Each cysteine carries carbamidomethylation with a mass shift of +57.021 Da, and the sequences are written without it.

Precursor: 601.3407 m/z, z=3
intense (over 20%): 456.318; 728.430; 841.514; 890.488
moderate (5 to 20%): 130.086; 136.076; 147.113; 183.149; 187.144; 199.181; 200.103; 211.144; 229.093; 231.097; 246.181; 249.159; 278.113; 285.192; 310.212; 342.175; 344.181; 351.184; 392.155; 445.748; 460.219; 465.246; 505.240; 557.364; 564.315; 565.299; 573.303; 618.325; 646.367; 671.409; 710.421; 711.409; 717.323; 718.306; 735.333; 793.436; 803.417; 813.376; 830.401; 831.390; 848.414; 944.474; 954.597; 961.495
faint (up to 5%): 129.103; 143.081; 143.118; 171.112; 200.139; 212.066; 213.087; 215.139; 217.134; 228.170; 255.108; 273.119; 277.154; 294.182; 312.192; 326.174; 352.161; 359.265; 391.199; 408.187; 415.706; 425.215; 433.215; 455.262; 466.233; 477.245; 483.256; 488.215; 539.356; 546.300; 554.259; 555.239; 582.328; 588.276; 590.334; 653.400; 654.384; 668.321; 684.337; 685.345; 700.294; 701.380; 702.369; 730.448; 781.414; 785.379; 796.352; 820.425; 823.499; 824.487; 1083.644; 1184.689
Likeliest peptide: IYNNITELIGNTPIVK
Estimated confidence: secure
Competing matches: -
Chemical formula: C82H136N20O25
Calculated mass: 1800.9985 Da
Precursor mass error: +1.0 ppm
Intensity explained: 68%
Bond coverage: 14 of 15
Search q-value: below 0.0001
Observed mass: 1801.000 Da
Order not shown by the fragments: I1-Y2
Peak assignments: 129.10 (y1-H2O) | 130.09 (y1-NH3) | 136.08 (immonium Y) | 143.12 (int(IG-CO)) | 147.11 (y1) | 171.11 (int(IG)) | 183.15 (int(PI-CO)) | 187.14 (int(IT-CO)) | 211.14 (int(PI)) | 213.09 (int(TE-H2O)) | 215.14 (int(IT)) | 228.17 (y2-H2O) | 229.09 (int(NN)) | 231.10 (int(TE)) | 246.18 (y2) | 249.16 (a2) | 255.11 (int(GNT-H2O)) | 273.12 (int(GNT)) | 277.15 (b2) | 278.11 (int(YN)) | 294.18 (int(TPI-H2O)) | 310.21 (int(PIV)) | 312.19 (int(TPI)) | 326.17 (int(ITE-H2O)) | 342.18 (int(NNI)) | 344.18 (int(ITE)) | 359.27 (y3) | 391.20 (b3) | 392.16 (int(YNN)) | 456.32 (y4) | 477.25 (a4) | 488.22 (b4-NH3) | 505.24 (b4) | 539.36 (y5-H2O) | 557.36 (y5) | 618.33 (b5) | 653.40 (y6-H2O) | 654.38 (y6-NH3) | 671.41 (y6) | 710.42 (y7-H2O) | 711.41 (y7-NH3) | 728.43 (y7) | 820.43 (a7) | 823.50 (y8-H2O) | 824.49 (y8-NH3) | 830.40 (b7-H2O) | 831.39 (b7-NH3) | 841.51 (y8) | 848.41 (b7) | 944.47 (b8-NH3) | 954.60 (y9) | 961.50 (b8) | 1083.64 (y10) | 1184.69 (y11)
Looks chimeric with: AAGLPFGPLFGR, 2+, precursor 601.84. Ions: 143.08 (b2) | 200.10 (b3) | 646.37 (y6) | 793.44 (y7) | 890.49 (y8)

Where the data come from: Sample source (organism): Streptococcus mutans serotype C. Recorded for this sample: material: cytoplasmic membrane; medium: Terleckyj defined medium; genotype: srtA deletion. The proteins underwent trypsin digestion. The instrument used was Q Exactive HF.